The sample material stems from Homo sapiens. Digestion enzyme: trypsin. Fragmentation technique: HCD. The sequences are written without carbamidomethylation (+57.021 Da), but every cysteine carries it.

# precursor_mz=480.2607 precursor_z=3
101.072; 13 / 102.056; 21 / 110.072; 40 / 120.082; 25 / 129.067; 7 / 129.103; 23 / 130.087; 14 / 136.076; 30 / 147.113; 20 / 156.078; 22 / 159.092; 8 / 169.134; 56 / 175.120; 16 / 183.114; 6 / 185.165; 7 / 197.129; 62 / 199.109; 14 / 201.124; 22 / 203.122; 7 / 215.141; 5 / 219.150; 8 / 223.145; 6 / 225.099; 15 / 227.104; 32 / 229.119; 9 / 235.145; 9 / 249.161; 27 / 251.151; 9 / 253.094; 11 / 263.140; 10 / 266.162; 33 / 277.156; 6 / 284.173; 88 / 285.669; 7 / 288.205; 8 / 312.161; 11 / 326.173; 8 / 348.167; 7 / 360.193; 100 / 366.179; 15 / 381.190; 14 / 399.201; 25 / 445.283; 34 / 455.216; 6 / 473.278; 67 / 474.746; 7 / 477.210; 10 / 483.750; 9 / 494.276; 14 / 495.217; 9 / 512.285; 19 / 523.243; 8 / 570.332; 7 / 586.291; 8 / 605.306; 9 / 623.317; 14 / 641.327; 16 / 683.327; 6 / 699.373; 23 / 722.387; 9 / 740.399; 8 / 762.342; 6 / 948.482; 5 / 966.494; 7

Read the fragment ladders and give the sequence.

The neutral mass calculated from the precursor m/z 480.2607 and charge 3+ is 1437.760 Da.

y series, C-terminal residue first, counted from water plus a proton (19.018):
y1 147.113: +128.095 = K
y2 284.173: +137.060 = H
y3 399.201: +115.028 = perhaps D
y4 512.285: +113.084 = L/I
y5 641.327: +129.042 = E
y6 740.399: +99.072 = V
y8 966.494: +226.095 = maybe E + P; order not shown
Taking the last y ion from MH+ leaves 472.27 = a gap of unknown composition

b series, N-terminal residue first, counted from a proton (1.007):
b2 197.129: +196.122 = maybe P + V; order not shown
b3 360.193: +163.064 = Y
b4 473.278: +113.085 = L/I
b5 570.332: +97.054 = P
b6 699.373: +129.041 = E

So far the sequence reads <196.122>YLPEVEL<115.028>HK, with masses in place of the unread parts. Each L may be isoleucine.

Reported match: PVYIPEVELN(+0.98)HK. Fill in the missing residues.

Gap 196.122 -> PV (196.121)
Gap 115.028 -> N(+0.98) (115.027)
The peptide's calculated mass is 1437.750 Da.

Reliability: very high, 99%
What each peak is: y1 147.11, y2 284.17, y3 399.20, y4 512.29, y5 641.33, y6 740.40, y8 966.49, y8 2+ 483.75, b2 197.13, b3 360.19, b4 473.28, b5 570.33, b6 699.37, y1-H2O 129.10, y1-NH3 130.09, y2-H2O 266.16, y3-H2O 381.19, y4-H2O 494.28, y5-H2O 623.32, y5-H2O 2+ 312.16, y6-H2O 722.39, y8-H2O 948.48, y8-H2O 2+ 474.75, a2 169.13, a4 445.28, internal PE-CO 199.11, internal EV-CO 201.12, internal N(+0.98)H-CO 225.10, internal PE 227.10, internal EV 229.12, internal VY-CO 235.15, internal YI-CO 249.16, internal N(+0.98)H 253.09, internal VY 263.14, internal YI 277.16, internal PEV 326.17, internal LN(+0.98)H 366.18, internal PEVE 455.22, internal PEVELN(+0.98) 683.33, immonium E 102.06, immonium H 110.07, immonium Y 136.08